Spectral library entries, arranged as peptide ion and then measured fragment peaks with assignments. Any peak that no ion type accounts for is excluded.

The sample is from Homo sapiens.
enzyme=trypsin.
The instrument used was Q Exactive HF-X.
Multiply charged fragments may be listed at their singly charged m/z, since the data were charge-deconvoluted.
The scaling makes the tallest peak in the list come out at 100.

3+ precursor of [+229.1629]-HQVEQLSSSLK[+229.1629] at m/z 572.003
(101.0708, 35) <imm(Q)>,(102.0548, 13) <imm(E)>,(110.0711, 97) <imm(H)>
(230.1697, 96) <tag ion>,(248.1474, 30) <b(2) 2+>,(297.6818, 20) <b(3) 2+>
(367.2289, 27) <b(1)>,(376.2747, 100) <y(1)>,(489.3587, 34) <y(2)>
(495.2866, 36) <b(2)>,(566.3610, 41) <a(3)>,(576.3913, 19) <y(3)>
(594.3557, 29) <b(3)>,(663.4238, 50) <y(4)>,(723.3973, 100) <b(4)>
(750.4545, 21) <y(5)>,(851.4557, 60) <b(5)>,(863.5374, 22) <y(6)>
Match probability: 99%

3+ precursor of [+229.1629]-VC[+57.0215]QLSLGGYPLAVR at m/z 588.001
(101.0709, 8) <imm(Q)>,(136.0758, 56) <imm(Y)>,(158.0924, 6) <y(1)-NH3>
(171.1128, 8) <internal LG>,(173.1286, 13) <internal LS-CO>,(175.1190, 33) <y(1)>
(183.1493, 15) <internal PL-CO>,(201.1234, 7) <internal LS>,(211.1442, 14) <internal PL>
(230.1702, 31) <tag ion>,(257.1611, 5) <y(2)-NH3>,(274.1875, 5) <y(2)>
(282.1817, 24) <internal PLA>,(301.2433, 8) <a(1)>,(328.1981, 9) <y(3)-NH3>
(329.2381, 31) <b(1)>,(345.2245, 15) <y(3)>,(381.2497, 7) <internal PLAV>
(458.3087, 16) <y(4)>,(461.2756, 5) <a(2)>,(489.2700, 51) <b(2)>
(538.3347, 15) <y(5)-NH3>,(555.3615, 96) <y(5)>,(617.3286, 100) <b(3)>
(702.4183, 12) <a(4)>,(718.4312, 22) <y(6)>,(730.4127, 32) <b(4)>
(775.4464, 25) <y(7)>,(789.4501, 6) <a(5)>,(799.4345, 38) <b(5)-H2O>
(800.4227, 8) <b(5)-NH3>,(817.4449, 48) <b(5)>,(832.4680, 93) <y(8)>
(945.5517, 9) <y(9)>,(1032.5841, 24) <y(10)>,(1044.5720, 13) <b(8)>
Match probability: 99%

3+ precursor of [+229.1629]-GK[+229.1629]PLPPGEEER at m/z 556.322
(102.0549, 2) <imm(E)>,(112.0869, 2) <imm(R-NH3)>,(158.0925, 4) <y(1)-NH3>
(175.1190, 21) <y(1)>,(230.1702, 27) <tag ion>,(287.1914, 2) <b(1)>
(304.1617, 19) <y(2)>,(381.1769, 4) <internal PPGE>,(433.2044, 4) <y(3)>
(510.2193, 3) <internal PPGEE>,(616.4542, 17) <a(2)>,(619.2679, 4) <y(5)>
(639.2618, 2) <internal PPGEEE>,(644.4492, 17) <b(2)>,(713.5074, 3) <a(3)>
(716.3210, 15) <y(6)>,(741.5020, 4) <b(3)>,(796.3472, 4) <y(7)-NH3>
(813.3741, 24) <y(7)>,(826.5918, 41) <a(4)>,(854.5871, 42) <b(4)>
(923.6489, 2) <a(5)>,(951.6404, 3) <b(5)>,(1023.5103, 13) <y(9)>
(1105.7147, 5) <b(7)>,(1206.7614, 3) <a(8)>,(1234.7577, 10) <b(8)>
(1335.8033, 2) <a(9)>,(1363.8008, 7) <b(9)>,(1666.9581, 100) <precursor>
Match probability: 99%

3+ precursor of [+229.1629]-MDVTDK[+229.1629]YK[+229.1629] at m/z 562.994
(136.0757, 6) <imm(Y)>,(230.1701, 100) <tag ion>,(333.2151, 10) <a(1)>
(361.2105, 16) <b(1)>,(376.2758, 24) <y(1)>,(476.2384, 26) <b(2)>
(506.3161, 4) <y(4) 2+>,(539.3391, 11) <y(2)>,(575.3065, 6) <b(3)>
(676.3549, 4) <b(4)>,(791.3815, 25) <b(5)>,(896.5978, 33) <y(3)>
(1112.6759, 9) <y(5)>,(1211.7428, 22) <y(6)>,(1283.7139, 5) <a(7)>
(1311.7101, 4) <b(7)>,(1326.7771, 11) <y(7)>
Match probability: 99%